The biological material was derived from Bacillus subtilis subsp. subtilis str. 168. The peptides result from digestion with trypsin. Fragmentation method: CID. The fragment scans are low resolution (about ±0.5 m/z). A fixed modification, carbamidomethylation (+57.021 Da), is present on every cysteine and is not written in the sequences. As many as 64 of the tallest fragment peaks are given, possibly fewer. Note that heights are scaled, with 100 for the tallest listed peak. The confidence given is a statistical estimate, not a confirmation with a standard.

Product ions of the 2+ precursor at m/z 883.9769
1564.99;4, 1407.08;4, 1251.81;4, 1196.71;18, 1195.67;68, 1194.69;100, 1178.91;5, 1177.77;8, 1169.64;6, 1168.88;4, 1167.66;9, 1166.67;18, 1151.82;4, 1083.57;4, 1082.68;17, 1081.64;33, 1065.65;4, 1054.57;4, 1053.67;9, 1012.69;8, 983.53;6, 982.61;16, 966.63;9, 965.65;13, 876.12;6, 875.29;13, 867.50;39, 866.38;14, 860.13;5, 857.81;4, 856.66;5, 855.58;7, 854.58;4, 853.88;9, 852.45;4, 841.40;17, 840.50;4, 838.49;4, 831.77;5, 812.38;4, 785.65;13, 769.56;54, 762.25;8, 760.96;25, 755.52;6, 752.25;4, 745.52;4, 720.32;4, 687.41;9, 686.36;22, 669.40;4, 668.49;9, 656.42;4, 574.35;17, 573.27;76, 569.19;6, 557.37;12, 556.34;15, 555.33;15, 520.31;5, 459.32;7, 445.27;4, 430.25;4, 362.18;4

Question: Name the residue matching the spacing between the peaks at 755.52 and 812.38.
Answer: The gap equals 56.86 and corresponds to glycine (G), which has a residue mass of 57.02.

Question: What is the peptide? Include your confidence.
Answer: NDQQIRGAVVLPNGTGK
How sure: almost certain
Next best: none in contention

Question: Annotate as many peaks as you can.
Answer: y(4) (362.18); y(6) (573.27); y(7) (686.36); y(8) (785.65); y(11) (1012.69); y(15)²⁺ (769.56); b(6) (755.52); b(7) (812.38); b(9) (982.61); b(10) (1081.64); b(11) (1194.69); y(5)-NH3 (459.32); y(6)-H2O (555.33); y(6)-NH3 (556.34); y(7)-H2O (668.49); y(9)-NH3 (867.50); y(12)-NH3 (1151.82); b(8)-NH3 (866.38); b(9)-NH3 (965.65); b(11)-NH3 (1177.77); a(10) (1053.67); a(11) (1166.67); prec-H2O²⁺ (875.29); y(6) M+1 (574.35); y(7) M+1 (687.41); b(9)-NH3 M+1 (966.63); b(9) M+1 (983.53); b(10) M+1 (1082.68); b(11)-NH3 M+1 (1178.91); b(11) M+1 (1195.67)